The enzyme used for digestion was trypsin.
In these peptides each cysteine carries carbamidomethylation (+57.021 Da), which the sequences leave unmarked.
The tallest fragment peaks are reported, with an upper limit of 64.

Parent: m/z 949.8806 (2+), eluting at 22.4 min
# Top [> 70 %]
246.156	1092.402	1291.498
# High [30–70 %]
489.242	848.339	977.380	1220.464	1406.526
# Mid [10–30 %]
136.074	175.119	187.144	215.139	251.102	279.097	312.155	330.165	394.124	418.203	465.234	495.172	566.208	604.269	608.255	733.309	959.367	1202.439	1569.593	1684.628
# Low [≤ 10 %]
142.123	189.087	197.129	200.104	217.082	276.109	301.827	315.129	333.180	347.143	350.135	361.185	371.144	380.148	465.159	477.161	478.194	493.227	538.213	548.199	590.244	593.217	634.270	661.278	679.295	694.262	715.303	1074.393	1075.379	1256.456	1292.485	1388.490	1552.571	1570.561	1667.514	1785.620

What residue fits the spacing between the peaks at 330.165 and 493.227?
Gap: 163.062 | Match: tyrosine (Y) | Residue mass: 163.063

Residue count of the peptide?
17 residues long.

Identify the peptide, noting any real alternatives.
ITDYDAQDEDEDAGDAR
Estimated confidence: high, 99%

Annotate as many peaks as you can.
  1092.402 y10
  246.156 y2
  1291.498 y12
  1406.526 y13
  977.380 y9
  1220.464 y11
  489.242 y5
  848.339 y8
  733.309 y7
  330.165 b3
  312.155 b3-H2O
  187.144 a2
  215.139 b2
  1684.628 y15
  394.124 int. DYD
  604.269 y6
  279.097 int. DY
  251.102 int. DY-CO
  495.172 int. TDYD
  1569.593 y14
  608.255 b5
  136.074 immonium Y
  418.203 y4
  959.367 y9-H2O
  175.119 y1
  465.234 a4
  217.082 int. TD
  350.135 int. YDA
  590.244 b5-H2O
  197.129 b2-H2O
  1074.393 y10-H2O
  465.159 int. DYDA
  679.295 b6
  361.185 y3
  1075.379 y10-NH3
  715.303 y7-H2O
  315.129 int. DAQ
  200.104 int. AQ
  493.227 b4
  189.087 int. TD-CO
  661.278 b6-H2O
  1552.571 y14-NH3
  478.194 int. YDAQ

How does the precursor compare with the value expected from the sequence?
With a calculated m/z of 949.8798, the error comes to +0.9 ppm.

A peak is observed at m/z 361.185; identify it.
m/z 361.185 is due to y3, that is, the last 3 residues (DAR), charge 1+.

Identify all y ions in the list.
y1, y2, y3, y4, y5, y6, y7, y8, y9, y10, y11, y12, y13, y14 and y15.

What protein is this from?
RNA helicase (SMACR_04342, A0A8S9A3V3), residues 193 to 209.